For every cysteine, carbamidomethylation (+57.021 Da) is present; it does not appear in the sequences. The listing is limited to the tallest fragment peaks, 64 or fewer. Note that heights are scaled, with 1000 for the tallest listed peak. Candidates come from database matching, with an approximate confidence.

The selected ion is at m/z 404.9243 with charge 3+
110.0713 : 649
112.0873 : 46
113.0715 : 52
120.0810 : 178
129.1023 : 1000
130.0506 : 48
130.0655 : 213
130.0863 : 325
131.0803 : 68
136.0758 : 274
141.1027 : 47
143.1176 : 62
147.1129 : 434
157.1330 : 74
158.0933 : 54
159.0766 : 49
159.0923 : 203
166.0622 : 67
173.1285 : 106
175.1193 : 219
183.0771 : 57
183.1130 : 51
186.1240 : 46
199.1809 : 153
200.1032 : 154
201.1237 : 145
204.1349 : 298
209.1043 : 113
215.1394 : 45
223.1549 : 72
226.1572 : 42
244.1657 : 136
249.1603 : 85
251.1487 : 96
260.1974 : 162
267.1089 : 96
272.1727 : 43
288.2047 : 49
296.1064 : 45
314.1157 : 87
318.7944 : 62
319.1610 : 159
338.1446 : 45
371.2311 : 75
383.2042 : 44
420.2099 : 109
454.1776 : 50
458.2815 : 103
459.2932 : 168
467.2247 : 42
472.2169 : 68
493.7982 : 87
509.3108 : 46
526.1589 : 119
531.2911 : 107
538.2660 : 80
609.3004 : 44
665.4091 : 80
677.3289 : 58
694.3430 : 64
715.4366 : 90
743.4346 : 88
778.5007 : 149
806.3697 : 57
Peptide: LLAHIRPPAPK, probability 99%
Chemical formula: C57H97N17O12; Calculated mass: 1211.7503 Da; Mass error: +0.7 ppm; Matched intensity: 40%; Backbone bonds with an ion: 7 of 10; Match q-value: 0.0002; Protein: ATP-dependent 6-phosphofructokinase, muscle type (PFKM, P00511); Taxon: Oryctolagus cuniculus
Peak assignments: 110.0713: H immonium, 112.0873: R-NH3 immonium, 129.1023: y1-H2O, 130.0863: y1-NH3, 147.1129: y1, 199.1809: a2, 226.1572: y2-H2O, 244.1657: y2, 458.2815: y8++, 493.7982: y9++, 509.3108: y5, 665.4091: y6, 778.5007: y7

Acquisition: Source organism: Oryctolagus cuniculus. Experimental condition: material: brain-derived extracellular vesicles. Protease used: trypsin. Mass spectrometer used: Orbitrap Exploris 240.